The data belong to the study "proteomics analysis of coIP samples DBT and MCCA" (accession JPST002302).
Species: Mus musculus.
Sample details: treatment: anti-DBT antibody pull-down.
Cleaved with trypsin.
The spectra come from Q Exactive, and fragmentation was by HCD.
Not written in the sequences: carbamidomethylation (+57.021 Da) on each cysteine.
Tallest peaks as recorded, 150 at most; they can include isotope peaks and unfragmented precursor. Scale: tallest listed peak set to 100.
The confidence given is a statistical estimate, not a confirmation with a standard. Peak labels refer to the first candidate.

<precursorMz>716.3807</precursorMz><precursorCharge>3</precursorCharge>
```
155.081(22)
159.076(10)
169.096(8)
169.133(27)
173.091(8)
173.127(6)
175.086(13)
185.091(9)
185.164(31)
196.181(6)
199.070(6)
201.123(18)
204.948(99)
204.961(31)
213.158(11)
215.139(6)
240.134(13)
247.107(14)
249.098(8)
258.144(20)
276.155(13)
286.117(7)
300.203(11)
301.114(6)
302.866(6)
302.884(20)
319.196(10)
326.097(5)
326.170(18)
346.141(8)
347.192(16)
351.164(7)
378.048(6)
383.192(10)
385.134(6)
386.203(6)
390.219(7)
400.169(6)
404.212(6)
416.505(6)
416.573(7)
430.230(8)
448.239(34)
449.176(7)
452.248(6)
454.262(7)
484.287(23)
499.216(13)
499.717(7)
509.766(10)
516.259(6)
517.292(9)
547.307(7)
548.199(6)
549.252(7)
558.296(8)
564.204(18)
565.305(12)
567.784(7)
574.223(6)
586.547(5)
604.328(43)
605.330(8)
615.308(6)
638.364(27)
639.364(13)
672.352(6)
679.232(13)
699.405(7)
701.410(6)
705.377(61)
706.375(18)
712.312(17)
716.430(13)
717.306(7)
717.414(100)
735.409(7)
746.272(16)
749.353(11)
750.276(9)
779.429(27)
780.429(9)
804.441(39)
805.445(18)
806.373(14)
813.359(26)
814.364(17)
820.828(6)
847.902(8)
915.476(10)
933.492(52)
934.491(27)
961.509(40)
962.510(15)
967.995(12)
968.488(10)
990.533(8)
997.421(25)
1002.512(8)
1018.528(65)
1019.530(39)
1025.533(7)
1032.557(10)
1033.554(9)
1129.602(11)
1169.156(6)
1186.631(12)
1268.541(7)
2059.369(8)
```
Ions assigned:
276.155 → y2+ +EK
347.192 → y3+ +A
448.239 → y4+ +T
547.307 → y5+ +V
604.328 → y6+ +G
705.377 → y7+ +T
804.441 → y8+ +V
933.492 → y9+ +Q(deam)
1032.557 → y10+ +V
1129.602 → y11+ +P
565.305 → y11++
1186.631 → y12+ +G
967.995 → y19++
213.158 → b2+ +VL
484.287 → b4+ +DR
638.364 → b6+ +PG
735.409 → b7+ +P
961.509 → b9+ +PE
1018.528 → b10+ +G
509.766 → b10++
558.296 → b11++ +P
672.352 → b13++ +VQ(deam)
258.144 → y2-H2O+
430.230 → y4-H2O+
915.476 → y9-H2O+
185.164 → a2+
990.533 → a10+
155.081 → int. PG
159.076 → int. TG
173.091 → int. TA
173.127 → int. VT-CO
201.123 → int. VT
326.170 → int. PVQ(deam)
383.192 → int. EGPV
605.330 → y6+ iso1
639.364 → b6+ iso1
706.375 → y7+ iso1
805.445 → y8+ iso1
934.491 → y9+ iso1
962.510 → b9+ iso1
968.488 → y19++ iso1
1019.530 → b10+ iso1
1033.554 → y10+ iso1
Proposed sequence: VLDRPGPPEGPVQ(deam)VTGVTAEK, probability 0.99
Elemental formula: C94H155N25O32
Theoretical neutral mass: 2146.1270 Da
Precursor error: -3.1 ppm
Explained intensity: 50%
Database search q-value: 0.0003
From protein: Titin (Ttn, A2ASS6)
Protein's organism: Mus musculus
Residues whose order the peaks leave open: V1-L2, D3-R4, P5-G6, P8-E9, E20-K21